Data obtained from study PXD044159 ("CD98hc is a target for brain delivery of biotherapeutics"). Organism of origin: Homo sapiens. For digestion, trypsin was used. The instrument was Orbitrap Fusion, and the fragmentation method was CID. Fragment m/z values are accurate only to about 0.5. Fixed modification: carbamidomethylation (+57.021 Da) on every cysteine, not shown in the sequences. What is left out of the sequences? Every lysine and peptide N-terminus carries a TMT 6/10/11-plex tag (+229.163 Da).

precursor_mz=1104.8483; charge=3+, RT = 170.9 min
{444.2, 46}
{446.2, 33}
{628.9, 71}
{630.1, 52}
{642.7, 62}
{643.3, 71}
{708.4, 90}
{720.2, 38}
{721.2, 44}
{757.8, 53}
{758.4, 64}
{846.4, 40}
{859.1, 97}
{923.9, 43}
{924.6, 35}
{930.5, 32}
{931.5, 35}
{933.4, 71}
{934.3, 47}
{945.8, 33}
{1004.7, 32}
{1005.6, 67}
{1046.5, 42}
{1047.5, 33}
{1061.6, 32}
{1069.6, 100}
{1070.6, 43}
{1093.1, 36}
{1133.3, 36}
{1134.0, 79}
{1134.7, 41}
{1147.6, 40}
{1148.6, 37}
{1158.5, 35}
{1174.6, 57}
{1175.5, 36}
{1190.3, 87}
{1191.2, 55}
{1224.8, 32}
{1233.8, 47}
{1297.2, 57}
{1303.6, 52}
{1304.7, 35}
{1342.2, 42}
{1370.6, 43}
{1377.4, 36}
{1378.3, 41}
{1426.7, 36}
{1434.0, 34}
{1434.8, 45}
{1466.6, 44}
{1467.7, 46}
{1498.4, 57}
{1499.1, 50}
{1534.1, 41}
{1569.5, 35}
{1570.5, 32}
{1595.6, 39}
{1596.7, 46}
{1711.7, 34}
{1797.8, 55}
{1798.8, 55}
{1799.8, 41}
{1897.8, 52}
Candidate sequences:
1) VDEFPLCGHMVSDEYEQ(+0.98)LSSEALEAAR (probable, 90%)
Modified residues: deamidation on Q17 | Chemical formula: C139[13C]4H219N34[15N]O51S2 | Monoisotopic mass: 3311.5165 Da | Precursor error: +2.0 ppm | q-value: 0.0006 | Protein match: Large ribosomal subunit protein uL16 (RPL10, P27635) | Location: 43-69 | Taxon: Homo sapiens
Assigned peaks: 446.2 (y4), 846.4 (y8), 933.4 (y9), 1046.5 (y10), 1175.5 (y11), 1467.7 (y13), 1596.7 (y14), 1711.7 (y15), 1897.8 (y17), 1297.2 (y23(2+)), 1370.6 (y24(2+)), 444.2 (b2), 930.5 (b6), 1147.6 (b8), 708.4 (b10(2+)), 757.8 (b11(2+)), 859.1 (b13(2+)), 923.9 (b14(2+)), 1069.6 (b16(2+)), 1134.0 (b17(2+)), 1342.2 (b21(2+)), 1434.0 (b23(2+)), 1534.1 (b25(2+)), 934.3 (y9 13C), 1047.5 (y10 13C), 1148.6 (b8 13C)